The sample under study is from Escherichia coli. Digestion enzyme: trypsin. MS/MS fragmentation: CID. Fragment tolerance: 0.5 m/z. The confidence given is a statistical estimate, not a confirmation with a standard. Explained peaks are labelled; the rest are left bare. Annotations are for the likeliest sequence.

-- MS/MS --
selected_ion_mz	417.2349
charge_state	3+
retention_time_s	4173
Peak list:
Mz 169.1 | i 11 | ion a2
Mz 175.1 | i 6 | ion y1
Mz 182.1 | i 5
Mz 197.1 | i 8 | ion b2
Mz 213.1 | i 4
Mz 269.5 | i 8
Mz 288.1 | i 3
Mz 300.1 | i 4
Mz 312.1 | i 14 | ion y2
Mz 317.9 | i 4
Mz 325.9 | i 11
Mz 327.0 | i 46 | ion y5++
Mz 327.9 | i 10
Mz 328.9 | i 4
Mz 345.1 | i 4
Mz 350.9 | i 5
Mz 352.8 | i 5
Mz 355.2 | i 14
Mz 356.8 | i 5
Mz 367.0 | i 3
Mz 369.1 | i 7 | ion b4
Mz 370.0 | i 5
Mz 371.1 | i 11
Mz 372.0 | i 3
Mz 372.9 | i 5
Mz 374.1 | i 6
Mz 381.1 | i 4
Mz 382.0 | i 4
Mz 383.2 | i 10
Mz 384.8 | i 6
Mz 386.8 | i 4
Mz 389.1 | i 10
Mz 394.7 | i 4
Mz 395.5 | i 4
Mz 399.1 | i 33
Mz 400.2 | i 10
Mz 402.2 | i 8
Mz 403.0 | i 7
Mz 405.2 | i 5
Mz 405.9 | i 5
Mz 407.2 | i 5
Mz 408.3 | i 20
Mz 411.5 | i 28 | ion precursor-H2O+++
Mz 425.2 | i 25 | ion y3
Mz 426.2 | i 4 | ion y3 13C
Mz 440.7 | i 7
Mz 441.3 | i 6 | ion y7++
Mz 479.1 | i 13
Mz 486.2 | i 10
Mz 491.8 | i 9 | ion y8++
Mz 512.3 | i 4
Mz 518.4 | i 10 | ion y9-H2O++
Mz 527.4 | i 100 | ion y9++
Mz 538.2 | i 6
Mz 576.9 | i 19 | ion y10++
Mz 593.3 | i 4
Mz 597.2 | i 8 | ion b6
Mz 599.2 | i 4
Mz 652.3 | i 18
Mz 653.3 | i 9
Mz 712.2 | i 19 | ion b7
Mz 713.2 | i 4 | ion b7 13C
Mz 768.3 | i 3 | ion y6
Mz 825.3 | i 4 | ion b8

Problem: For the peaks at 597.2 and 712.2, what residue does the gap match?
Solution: The peaks are 115.0 apart, matching aspartate (D) with residue mass 115.0.

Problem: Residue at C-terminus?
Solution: The residue is arginine (R).

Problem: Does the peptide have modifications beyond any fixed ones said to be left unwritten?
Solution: No reportable modification.

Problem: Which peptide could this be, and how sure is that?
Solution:
1) PVATLDDILHR 99%

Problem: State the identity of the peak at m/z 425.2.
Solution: The ion at m/z 425.2 is y3, corresponding to the last 3 residues (LHR), charge 1+.

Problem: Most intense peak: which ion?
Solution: Peak m/z 527.4 -> y9++: the last 9 residues (ATLDDILHR), charge 2+.

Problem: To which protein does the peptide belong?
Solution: Probable acyltransferase FabY (fabY, P0ADQ4), residues 160 to 170; the same sequence is also encoded elsewhere (other genes: 1).